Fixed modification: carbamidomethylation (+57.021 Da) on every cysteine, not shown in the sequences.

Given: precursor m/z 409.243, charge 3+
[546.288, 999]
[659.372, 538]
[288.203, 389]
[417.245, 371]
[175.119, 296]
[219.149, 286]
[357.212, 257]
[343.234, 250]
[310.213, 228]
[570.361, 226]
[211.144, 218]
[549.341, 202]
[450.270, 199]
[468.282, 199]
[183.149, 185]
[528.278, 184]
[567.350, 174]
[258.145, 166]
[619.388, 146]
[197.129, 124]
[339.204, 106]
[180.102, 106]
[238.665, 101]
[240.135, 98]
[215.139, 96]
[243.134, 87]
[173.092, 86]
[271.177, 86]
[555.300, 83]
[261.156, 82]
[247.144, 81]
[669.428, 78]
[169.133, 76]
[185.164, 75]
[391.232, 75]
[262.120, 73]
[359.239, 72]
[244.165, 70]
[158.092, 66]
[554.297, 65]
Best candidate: EKPIVIEELR
Match probability: 0.99
Alternative assignments: none in contention
Formula: C55H96N14O17
Bonds covered: 7 of 9
Source protein: Processing protease (mpp, O67308)
Position in protein: 138-147
Organism: Aquifex aeolicus
Observed mass: 1224.707 Da
Residues the ladder does not order: E1-K2, P3-I4
Ions assigned: y1-NH3 (158.09), y1 (175.12), int PI-CO (183.15), int PI (211.14), int IE-CO (215.14), b2-H2O (240.14), int IE (243.13), b2 (258.15), y2-NH3 (271.18), y2 (288.20), int PIV (310.21), y3 (417.25), b4-H2O (450.27), b4 (468.28), y4-H2O (528.28), y4 (546.29), b5-H2O (549.34), b5 (567.35), y5 (659.37)

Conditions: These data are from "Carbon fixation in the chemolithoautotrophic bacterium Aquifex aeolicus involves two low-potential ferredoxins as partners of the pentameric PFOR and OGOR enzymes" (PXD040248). organism=Aquifex aeolicus. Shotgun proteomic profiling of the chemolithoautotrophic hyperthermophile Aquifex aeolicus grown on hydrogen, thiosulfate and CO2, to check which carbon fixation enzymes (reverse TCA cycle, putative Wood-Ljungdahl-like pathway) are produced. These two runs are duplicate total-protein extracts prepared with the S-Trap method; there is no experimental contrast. Experimental condition: strain: VF5; material: cells; medium: SME mineral medium with thiosulfate under H2/CO2; time: late exponential phase; extract: total protein extract (5% SDS), S-Trap digestion. Proteins were subjected to digestion with trypsin. Peptides were fragmented with HCD and the spectra were recorded on Q Exactive.